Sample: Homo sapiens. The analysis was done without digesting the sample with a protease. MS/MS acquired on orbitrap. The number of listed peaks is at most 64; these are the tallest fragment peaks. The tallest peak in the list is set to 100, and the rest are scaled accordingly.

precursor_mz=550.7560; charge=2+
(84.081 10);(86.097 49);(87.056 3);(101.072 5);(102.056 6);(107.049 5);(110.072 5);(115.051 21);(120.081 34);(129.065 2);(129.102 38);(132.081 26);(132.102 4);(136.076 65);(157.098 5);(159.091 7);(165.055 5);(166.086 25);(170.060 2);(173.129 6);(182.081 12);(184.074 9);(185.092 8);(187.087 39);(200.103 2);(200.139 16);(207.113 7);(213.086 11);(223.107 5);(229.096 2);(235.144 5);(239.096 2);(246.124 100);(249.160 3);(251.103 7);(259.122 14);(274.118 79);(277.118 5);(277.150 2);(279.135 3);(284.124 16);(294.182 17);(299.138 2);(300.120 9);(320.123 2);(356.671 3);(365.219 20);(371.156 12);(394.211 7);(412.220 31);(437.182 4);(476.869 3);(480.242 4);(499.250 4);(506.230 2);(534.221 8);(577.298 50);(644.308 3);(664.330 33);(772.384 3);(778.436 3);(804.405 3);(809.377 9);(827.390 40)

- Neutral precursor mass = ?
  Using (m/z − 1.00728) × 2, the mass is 1099.497 Da.

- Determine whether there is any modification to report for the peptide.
  None.

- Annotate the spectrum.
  {"84.081": "imm. K-NH3", "120.081": "imm. F", "136.076": "imm. Y", "157.098": "internal-SP-CO", "159.091": "imm. W", "166.086": "y1", "185.092": "internal-SP", "200.139": "internal-AK", "213.086": "internal-PD", "223.107": "internal-YS-CO", "246.124": "a2", "251.103": "internal-YS", "274.118": "b2", "284.124": "internal-PDA", "294.182": "y2", "300.120": "internal-SPD", "365.219": "y3", "371.156": "internal-SPDA", "412.220": "internal-PDAK", "437.182": "b3", "480.242": "y4", "577.298": "y5", "664.330": "y6", "809.377": "y7-H2O", "827.390": "y7"}

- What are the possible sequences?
  1) SWYSPDAKF 0.99

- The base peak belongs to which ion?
  At m/z 246.124: a2, corresponding to the first 2 residues (SW), charge 1+, minus CO.

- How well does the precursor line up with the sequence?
  Using the theoretical m/z of 550.7560, one obtains an error of 0.0 ppm.